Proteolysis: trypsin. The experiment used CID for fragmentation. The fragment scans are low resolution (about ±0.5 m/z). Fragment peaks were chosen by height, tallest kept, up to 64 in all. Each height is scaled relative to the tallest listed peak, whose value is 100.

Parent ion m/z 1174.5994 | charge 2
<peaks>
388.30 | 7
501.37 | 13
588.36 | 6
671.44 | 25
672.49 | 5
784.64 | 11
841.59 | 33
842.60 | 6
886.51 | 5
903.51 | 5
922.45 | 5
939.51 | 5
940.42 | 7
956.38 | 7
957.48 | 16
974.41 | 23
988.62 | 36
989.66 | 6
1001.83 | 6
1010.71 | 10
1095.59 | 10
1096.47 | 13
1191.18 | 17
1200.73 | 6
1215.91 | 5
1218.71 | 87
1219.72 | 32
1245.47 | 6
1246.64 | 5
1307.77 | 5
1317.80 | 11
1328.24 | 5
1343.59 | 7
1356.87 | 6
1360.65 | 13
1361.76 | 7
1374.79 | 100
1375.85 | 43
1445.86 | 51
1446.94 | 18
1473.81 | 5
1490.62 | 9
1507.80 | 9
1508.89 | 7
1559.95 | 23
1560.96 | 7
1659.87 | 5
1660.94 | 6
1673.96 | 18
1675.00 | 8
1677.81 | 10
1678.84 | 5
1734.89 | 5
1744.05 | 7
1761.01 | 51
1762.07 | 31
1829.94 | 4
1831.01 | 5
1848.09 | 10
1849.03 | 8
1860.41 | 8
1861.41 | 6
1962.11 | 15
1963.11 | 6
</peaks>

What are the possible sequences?
NLTC[Carbamidomethyl]VSNNAGVDDFGLGLLLQK, high, 99%

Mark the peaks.
- y3, 388.30
- y4, 501.37
- b5, 588.36
- y6, 671.44
- y6 M+1, 672.49
- y7, 784.64
- y8, 841.59
- y8 M+1, 842.60
- b8-NH3, 886.51
- b8, 903.51
- b9-H2O, 956.38
- b9-NH3, 957.48
- b9, 974.41
- y9, 988.62
- y9 M+1, 989.66
- y19++, 1010.71
- y11-H2O, 1200.73
- y11, 1218.71
- y11 M+1, 1219.72
- b12, 1245.47
- b12 M+1, 1246.64
- y12, 1317.80
- b13-NH3, 1343.59
- y13-H2O, 1356.87
- b13, 1360.65
- b13 M+1, 1361.76
- y13, 1374.79
- y13 M+1, 1375.85
- y14, 1445.86
- y14 M+1, 1446.94
- b14-NH3, 1490.62
- b14, 1507.80
- b14 M+1, 1508.89
- y15, 1559.95
- y15 M+1, 1560.96
- b16-H2O, 1659.87
- y16, 1673.96
- y16 M+1, 1675.00
- b16, 1677.81
- b16 M+1, 1678.84
- b17, 1734.89
- y17-NH3, 1744.05
- y17, 1761.01
- y17 M+1, 1762.07
- b18-H2O, 1829.94
- b18, 1848.09
- b18 M+1, 1849.03

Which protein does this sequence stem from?
3-oxoacid CoA-transferase subunit A (Bd2096, Q6MLB8, Bdellovibrio bacteriovorus), residues 47 to 68.